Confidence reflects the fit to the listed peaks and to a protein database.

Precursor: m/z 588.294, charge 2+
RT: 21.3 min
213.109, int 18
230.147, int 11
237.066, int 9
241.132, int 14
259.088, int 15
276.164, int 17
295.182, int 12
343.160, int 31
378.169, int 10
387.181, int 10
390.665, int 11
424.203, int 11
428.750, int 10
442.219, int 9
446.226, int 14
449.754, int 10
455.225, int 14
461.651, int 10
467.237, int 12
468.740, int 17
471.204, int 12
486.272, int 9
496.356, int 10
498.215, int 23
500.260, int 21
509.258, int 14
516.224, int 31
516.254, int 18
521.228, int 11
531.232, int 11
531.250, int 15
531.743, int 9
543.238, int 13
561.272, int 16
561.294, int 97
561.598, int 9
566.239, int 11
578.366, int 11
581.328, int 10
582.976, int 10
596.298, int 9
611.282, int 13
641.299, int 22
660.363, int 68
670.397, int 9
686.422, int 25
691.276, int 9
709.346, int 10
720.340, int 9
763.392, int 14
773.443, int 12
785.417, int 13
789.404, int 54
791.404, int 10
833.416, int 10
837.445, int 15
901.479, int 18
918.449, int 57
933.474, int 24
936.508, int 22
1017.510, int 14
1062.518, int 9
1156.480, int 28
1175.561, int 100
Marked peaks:
230.147	a(3)+
276.164	y(2)+
387.181	b(4)+
486.272	y(4)-H2O+
498.215	b(5)-H2O+
500.260	y(9)-H2O++
509.258	y(9)++
516.224	b(5)+
561.294	y(5)+
660.363	y(6)+
789.404	y(7)+
918.449	y(8)+
1017.510	y(9)+
First choice: SAVEEVGIDTR [99%]
Modifications: none
Explained intensity: 36%
Bonds covered: 6 of 10
Precursor neutral mass: 1174.573 Da

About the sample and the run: Proteins were cut into peptides with trypsin.